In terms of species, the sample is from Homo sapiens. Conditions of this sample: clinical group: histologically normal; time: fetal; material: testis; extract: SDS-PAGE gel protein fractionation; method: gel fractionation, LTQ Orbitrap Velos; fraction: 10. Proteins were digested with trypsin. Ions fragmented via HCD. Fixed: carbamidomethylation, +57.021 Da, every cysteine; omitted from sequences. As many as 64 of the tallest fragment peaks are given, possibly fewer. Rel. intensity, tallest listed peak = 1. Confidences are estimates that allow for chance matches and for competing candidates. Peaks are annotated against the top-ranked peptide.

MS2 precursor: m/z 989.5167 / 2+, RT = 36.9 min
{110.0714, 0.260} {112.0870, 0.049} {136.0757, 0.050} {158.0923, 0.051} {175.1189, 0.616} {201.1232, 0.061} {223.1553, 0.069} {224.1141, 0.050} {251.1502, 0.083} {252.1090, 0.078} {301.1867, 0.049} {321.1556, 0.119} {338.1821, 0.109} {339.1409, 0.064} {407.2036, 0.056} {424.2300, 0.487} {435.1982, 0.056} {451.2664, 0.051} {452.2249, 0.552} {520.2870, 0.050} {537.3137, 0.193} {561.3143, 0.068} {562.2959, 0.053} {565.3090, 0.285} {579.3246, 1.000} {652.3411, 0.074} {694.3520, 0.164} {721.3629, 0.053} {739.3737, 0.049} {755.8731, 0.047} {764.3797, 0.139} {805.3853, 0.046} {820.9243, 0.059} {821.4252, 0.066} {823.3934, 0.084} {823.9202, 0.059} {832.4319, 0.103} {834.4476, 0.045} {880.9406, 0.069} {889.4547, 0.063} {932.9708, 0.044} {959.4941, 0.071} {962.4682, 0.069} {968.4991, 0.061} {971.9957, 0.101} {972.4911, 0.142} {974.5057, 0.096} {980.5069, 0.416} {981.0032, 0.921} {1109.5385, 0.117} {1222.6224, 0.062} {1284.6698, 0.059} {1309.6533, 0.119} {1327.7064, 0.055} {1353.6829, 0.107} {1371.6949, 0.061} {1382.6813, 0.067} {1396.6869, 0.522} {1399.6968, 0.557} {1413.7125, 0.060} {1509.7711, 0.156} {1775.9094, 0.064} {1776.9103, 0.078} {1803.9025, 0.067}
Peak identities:
175.1189  y1 +R
338.1821  y2 +Y
451.2664  y3 +I
579.3246  y4 +Q
694.3520  y5 +D
823.3934  y6 +E
1413.7125  y11
832.4319  y13(2+) +HI
889.4547  y14(2+) +N
932.9708  y15(2+) +S
201.1232  b2 +LS
452.2249  b4 +NH
565.3090  b5 +I
652.3411  b6 +S
739.3737  b7 +S
1284.6698  b11
1399.6968  b12 +D
764.3797  b13(2+) +Q
820.9243  b14(2+) +I
1803.9025  b15 +Y
158.0923  y1-NH3
321.1556  y2-NH3
561.3143  y4-H2O
562.2959  y4-NH3
805.3853  y6-H2O
962.4682  y7-NH3
1109.5385  y8-NH3
1222.6224  y9-NH3
1309.6533  y10-NH3
1396.6869  y11-NH3
823.9202  y13-NH3(2+)
880.9406  y14-NH3(2+)
435.1982  b4-NH3
721.3629  b7-H2O
834.4476  b8-H2O
1382.6813  b12-NH3
755.8731  b13-NH3(2+)
424.2300  a4
537.3137  a5
1371.6949  a12
1775.9094  a15
980.5069  precursor-H2O(2+)
981.0032  precursor-NH3(2+)
223.1553  internal-HI-CO
224.1141  internal-NH-CO
251.1502  internal-HI
252.1090  internal-NH
339.1409  internal-SNH
110.0714  Imm-H
112.0870  Imm-R-NH3
136.0757  Imm-Y
821.4252  b14(2+)+i
1776.9103  a15+i
Top candidate: LSNHISSLFREDQIYR
Assignment confidence: 0.99
Formula: C87H136N26O27
Calculated mass: 1977.0068 Da
Error: +6.1 ppm
Bonds covered: 13 of 15
Protein's organism: Homo sapiens